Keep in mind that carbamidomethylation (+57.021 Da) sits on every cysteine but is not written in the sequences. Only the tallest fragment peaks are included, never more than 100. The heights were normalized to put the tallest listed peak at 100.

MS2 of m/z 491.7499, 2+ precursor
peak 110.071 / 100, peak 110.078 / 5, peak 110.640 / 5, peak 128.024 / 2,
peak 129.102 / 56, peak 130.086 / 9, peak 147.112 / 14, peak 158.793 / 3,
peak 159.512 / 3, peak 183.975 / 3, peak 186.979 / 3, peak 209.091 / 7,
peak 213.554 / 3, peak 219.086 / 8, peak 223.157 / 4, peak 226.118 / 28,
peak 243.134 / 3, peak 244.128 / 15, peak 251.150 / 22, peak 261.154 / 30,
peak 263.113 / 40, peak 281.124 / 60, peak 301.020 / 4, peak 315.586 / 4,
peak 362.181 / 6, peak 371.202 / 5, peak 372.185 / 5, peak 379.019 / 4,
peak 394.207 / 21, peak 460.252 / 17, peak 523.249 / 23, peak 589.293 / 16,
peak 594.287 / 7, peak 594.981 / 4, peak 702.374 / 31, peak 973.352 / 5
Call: (+42.01)-THLEAQNK (moderate); or (+42.01)-THIEAQNK (very low)
Fragment matches, taking the likeliest candidate: 110.071 is immonium H; 129.102 is y1-H2O; 130.086 is y1-NH3; 147.112 is y1; 223.157 is int(HL-CO); 243.134 is int(LE); 244.128 is y2-NH3; 251.150 is int(HL); 261.154 is y2; 263.113 is b2-H2O; 281.124 is b2; 371.202 is y3-H2O; 372.185 is y3-NH3; 394.207 is b3; 460.252 is y4; 523.249 is b4; 589.293 is y5; 594.287 is b5; 702.374 is y6

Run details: Species of origin: Homo sapiens. Fragmentation was done with HCD.